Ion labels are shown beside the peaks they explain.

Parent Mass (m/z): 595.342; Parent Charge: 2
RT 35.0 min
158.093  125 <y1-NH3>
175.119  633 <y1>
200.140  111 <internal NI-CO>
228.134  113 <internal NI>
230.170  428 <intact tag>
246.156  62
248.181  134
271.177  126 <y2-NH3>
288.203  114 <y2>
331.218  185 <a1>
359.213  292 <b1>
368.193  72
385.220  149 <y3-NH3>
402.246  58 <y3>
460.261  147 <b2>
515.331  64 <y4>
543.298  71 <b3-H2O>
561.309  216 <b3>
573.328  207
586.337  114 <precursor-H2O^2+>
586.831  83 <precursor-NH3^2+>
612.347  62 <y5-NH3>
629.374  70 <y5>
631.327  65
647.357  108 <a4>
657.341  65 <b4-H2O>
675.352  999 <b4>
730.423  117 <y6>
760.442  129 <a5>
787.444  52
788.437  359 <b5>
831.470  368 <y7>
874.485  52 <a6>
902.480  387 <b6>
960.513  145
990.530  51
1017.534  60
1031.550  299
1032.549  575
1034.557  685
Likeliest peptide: (+229.16)-ETTNINLR (99%)
PTMs: a TMT 6/10/11-plex tag on the N-terminus | Molecular formula: C47[13C]4H89N14[15N]O17 | Calculated mass: 1188.6665 Da | Explained intensity: 70% | Bonds covered: 7 of 7 | Species: Drosophila melanogaster | Residues the ladder does not order: none

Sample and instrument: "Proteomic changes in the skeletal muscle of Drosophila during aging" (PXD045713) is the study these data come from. Sample: Drosophila melanogaster. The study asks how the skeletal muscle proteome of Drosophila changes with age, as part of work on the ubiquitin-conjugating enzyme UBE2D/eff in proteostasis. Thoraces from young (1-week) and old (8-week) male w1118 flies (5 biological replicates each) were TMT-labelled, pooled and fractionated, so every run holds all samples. The proteins were cleaved with trypsin. Mass spectrometer Orbitrap Fusion, fragmentation HCD.